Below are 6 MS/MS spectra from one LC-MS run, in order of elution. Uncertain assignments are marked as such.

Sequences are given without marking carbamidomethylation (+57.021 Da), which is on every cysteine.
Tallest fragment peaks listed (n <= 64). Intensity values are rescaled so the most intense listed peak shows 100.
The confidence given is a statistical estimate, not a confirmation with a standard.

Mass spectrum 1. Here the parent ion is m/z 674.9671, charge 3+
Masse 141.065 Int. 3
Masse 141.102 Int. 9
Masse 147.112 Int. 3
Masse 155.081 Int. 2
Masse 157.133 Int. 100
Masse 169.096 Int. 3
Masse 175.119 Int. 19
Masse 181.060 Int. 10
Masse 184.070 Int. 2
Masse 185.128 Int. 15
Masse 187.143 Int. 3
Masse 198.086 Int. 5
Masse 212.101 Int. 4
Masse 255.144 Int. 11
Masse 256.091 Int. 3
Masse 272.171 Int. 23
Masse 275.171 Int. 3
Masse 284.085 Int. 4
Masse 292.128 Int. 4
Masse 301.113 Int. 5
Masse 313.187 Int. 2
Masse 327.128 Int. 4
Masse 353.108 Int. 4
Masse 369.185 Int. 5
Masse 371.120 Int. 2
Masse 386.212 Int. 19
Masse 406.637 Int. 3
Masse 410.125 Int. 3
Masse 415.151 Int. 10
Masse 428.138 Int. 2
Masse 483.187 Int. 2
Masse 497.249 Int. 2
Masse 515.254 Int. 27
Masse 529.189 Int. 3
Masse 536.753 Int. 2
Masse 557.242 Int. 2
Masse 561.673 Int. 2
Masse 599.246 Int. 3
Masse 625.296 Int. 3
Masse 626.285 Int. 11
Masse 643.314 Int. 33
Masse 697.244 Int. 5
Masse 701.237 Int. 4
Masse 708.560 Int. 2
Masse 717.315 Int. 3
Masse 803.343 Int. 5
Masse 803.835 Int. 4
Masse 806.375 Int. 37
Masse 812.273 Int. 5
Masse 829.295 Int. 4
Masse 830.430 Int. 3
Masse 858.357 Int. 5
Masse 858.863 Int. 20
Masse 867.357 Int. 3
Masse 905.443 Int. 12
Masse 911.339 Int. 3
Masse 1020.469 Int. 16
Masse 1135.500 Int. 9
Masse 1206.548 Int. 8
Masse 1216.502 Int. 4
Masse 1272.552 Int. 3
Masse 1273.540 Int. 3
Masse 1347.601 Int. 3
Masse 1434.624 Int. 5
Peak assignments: no assignments
Plausible peptides: unknown

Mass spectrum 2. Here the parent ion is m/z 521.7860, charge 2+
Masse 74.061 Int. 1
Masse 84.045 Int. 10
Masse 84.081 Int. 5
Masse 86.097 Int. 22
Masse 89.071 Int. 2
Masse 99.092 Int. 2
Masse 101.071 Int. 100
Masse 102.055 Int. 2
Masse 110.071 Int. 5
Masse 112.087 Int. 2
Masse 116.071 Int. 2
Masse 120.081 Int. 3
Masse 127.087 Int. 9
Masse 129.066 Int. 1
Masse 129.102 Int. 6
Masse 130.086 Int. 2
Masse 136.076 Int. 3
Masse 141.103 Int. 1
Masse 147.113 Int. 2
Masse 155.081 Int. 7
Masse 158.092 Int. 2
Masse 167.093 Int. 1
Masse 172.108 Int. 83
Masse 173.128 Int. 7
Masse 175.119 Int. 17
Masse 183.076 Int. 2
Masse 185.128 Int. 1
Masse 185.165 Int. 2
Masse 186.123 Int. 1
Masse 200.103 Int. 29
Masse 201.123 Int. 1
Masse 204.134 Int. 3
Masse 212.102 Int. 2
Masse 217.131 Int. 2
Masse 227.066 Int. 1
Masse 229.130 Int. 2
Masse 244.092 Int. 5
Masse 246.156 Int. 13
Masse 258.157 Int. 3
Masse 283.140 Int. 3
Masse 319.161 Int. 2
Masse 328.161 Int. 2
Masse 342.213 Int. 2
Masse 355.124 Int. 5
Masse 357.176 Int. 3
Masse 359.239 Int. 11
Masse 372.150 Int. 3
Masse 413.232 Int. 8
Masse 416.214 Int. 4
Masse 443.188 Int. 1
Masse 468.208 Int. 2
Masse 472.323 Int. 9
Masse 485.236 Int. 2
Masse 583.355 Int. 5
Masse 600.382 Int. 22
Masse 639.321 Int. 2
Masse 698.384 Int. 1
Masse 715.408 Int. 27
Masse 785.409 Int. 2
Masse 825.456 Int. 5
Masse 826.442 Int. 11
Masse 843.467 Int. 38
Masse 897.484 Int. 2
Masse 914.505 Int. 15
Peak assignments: no assignments
Plausible peptides: no confident match

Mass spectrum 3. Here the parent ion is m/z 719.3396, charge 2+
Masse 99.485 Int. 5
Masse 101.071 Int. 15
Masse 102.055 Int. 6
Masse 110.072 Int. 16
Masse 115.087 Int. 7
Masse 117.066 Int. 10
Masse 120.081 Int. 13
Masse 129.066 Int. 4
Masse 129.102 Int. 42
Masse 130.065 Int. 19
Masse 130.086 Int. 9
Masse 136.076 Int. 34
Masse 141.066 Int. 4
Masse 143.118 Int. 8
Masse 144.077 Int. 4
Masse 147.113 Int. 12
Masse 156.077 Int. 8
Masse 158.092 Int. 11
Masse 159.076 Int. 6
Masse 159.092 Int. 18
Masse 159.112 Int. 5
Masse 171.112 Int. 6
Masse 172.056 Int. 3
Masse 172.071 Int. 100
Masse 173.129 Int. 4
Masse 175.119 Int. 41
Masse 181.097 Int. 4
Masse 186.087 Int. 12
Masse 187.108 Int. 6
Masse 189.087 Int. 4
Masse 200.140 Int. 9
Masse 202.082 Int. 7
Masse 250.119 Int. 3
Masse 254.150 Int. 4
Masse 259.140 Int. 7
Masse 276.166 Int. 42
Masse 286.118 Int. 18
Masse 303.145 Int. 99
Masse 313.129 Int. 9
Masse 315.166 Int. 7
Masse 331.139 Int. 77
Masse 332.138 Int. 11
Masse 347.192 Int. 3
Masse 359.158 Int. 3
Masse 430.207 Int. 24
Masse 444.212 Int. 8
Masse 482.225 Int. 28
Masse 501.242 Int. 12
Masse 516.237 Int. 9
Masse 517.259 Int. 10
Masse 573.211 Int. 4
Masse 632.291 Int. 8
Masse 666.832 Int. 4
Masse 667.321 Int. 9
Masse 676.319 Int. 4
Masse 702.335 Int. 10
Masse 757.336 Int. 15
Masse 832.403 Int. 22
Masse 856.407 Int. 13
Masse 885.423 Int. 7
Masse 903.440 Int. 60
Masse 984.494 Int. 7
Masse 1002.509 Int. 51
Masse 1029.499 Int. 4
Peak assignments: no assignments
Plausible peptides: not identified

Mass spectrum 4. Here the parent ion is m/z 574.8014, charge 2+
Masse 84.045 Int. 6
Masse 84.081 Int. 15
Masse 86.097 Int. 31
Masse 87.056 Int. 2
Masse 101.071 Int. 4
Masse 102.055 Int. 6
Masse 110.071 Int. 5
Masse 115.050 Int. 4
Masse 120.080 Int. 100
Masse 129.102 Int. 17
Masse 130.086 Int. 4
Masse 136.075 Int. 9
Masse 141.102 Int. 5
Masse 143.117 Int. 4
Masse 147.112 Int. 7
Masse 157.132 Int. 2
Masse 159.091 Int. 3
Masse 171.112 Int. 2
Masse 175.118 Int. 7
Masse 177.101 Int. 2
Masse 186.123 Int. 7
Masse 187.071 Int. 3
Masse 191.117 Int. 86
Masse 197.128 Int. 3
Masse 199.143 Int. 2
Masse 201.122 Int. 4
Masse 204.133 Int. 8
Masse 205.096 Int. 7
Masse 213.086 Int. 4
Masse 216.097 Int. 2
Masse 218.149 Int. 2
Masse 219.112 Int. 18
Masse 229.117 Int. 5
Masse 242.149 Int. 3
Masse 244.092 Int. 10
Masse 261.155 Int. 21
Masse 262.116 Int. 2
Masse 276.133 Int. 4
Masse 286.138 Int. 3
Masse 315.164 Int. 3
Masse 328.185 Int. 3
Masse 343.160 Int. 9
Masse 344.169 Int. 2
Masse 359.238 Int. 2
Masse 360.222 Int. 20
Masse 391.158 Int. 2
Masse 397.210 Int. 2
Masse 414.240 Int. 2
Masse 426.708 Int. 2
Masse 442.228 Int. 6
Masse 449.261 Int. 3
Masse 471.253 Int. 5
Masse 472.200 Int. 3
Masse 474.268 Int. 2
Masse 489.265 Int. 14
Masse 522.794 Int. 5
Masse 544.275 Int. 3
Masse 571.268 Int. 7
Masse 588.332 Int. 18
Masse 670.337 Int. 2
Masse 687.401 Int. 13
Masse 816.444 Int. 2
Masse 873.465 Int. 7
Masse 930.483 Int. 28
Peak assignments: no assignments
Plausible peptides: unassigned

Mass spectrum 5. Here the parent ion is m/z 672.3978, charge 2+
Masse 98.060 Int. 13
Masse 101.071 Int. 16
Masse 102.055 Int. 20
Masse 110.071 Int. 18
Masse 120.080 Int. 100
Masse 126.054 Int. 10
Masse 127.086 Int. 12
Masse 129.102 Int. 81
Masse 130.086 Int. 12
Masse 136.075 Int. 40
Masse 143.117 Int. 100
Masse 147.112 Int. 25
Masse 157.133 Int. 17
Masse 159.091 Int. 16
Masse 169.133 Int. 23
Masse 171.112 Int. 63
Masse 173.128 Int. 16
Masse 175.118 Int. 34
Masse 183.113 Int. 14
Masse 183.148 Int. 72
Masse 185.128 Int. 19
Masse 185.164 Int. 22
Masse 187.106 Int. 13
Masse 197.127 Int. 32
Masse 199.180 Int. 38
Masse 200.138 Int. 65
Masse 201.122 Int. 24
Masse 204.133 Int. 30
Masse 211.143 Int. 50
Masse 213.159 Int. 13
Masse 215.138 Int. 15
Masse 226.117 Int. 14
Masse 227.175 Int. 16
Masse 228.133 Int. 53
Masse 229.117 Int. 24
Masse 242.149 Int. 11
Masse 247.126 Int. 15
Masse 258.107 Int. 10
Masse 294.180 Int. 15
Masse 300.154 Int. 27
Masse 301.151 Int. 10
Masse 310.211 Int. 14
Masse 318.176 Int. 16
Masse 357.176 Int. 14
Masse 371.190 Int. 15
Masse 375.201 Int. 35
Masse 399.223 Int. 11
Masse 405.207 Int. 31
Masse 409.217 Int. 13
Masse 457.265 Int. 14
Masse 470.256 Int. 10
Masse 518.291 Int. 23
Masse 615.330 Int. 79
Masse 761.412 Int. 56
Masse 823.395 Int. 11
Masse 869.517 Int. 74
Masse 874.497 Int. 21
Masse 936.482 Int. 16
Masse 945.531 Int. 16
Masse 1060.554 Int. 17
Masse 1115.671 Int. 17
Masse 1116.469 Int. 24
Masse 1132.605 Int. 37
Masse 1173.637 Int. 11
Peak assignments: no assignments
Plausible peptides: unidentified

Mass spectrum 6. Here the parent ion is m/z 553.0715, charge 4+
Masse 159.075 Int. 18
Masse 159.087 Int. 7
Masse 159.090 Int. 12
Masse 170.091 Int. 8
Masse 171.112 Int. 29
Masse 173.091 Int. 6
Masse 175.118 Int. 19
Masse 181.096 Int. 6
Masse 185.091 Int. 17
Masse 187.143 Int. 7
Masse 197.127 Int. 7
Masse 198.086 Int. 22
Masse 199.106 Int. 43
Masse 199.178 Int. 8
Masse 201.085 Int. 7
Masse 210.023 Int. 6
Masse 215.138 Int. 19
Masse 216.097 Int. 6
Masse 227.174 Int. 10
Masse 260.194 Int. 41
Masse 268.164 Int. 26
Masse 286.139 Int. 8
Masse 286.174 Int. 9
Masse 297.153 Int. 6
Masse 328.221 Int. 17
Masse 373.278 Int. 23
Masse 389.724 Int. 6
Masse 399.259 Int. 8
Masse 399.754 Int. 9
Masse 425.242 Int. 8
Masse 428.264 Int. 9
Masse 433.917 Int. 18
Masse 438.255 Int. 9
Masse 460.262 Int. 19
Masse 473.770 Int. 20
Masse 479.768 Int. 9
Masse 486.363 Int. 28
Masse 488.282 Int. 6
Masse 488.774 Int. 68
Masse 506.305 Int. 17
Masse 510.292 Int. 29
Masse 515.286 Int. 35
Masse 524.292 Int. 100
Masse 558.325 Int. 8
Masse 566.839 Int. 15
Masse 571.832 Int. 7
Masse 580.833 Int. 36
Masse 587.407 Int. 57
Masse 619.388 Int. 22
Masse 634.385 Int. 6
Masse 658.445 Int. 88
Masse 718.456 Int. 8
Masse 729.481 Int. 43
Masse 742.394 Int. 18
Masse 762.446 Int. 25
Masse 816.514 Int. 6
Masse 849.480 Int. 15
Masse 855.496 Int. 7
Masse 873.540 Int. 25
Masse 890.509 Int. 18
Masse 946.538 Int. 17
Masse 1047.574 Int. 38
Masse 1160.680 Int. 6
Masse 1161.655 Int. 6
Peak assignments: no assignments
Plausible peptides: no reliable match

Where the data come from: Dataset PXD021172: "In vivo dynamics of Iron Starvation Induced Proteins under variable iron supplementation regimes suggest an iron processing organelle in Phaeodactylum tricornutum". organism=Phaeodactylum tricornutum. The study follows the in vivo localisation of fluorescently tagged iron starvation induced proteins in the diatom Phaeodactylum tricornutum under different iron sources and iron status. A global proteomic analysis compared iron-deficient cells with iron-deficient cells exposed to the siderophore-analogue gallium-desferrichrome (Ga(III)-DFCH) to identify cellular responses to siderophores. Sample conditions: material: cells. The protein sample was treated with trypsin for digestion. Mass spectrometer used: Q Exactive Plus.